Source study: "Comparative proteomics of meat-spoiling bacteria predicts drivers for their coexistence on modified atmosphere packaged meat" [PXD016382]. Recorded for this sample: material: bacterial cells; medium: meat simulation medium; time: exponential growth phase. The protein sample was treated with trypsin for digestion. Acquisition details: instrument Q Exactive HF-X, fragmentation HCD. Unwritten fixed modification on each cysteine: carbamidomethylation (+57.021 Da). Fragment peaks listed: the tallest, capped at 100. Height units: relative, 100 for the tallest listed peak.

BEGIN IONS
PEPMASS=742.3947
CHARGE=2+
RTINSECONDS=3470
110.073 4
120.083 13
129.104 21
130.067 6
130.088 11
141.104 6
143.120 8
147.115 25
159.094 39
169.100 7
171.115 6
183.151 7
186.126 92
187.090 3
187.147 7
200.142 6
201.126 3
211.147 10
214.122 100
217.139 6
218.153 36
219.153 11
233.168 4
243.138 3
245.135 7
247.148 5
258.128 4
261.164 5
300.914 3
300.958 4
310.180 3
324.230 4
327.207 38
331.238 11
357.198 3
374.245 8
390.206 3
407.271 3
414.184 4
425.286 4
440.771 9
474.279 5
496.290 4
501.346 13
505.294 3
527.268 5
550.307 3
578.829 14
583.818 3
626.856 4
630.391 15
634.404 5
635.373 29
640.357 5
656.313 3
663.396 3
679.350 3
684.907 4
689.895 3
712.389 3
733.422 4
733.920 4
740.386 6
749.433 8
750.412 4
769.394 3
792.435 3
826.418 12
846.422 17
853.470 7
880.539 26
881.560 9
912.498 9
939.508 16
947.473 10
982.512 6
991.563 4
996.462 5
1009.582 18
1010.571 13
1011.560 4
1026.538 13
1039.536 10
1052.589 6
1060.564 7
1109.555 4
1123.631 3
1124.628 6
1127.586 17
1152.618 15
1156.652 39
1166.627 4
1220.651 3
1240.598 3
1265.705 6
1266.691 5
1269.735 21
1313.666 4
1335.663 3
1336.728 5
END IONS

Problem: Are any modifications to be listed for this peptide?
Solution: No, none.

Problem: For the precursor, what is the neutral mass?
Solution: 1482.775 Da, calculated as (m/z − 1.00728) × 2.

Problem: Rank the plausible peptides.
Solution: VAWTNYDFLGAVK
Est. probability: 85%
Other possibilities: VAWTNYDFLGVAK 15%
These differ by one swap of neighbours.

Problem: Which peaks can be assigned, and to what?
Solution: 120.083: imm(F), 129.104: y1-H2O, 130.088: y1-NH3, 143.120: a2, 147.115: y1, 159.094: imm(W), 171.115: b2, 357.198: b3, 374.245: y4, 634.404: y6, 749.433: y7, 912.498: y8, 1026.538: y9, 1127.586: y10, 1313.666: y11
Probably mixed in: NVIFEHLEGLIAK (2+), giving 214.122: b2, 218.153: y2, 327.207: b3, 331.238: y3, 474.279: b4, 501.346: y5, 630.391: y6, 740.386: b6, 853.470: b7, 880.539: y8, 982.512: b8, 1009.582: y9, 1039.536: b9, 1152.618: b10, 1156.652: y10, 1265.705: b11, 1269.735: y11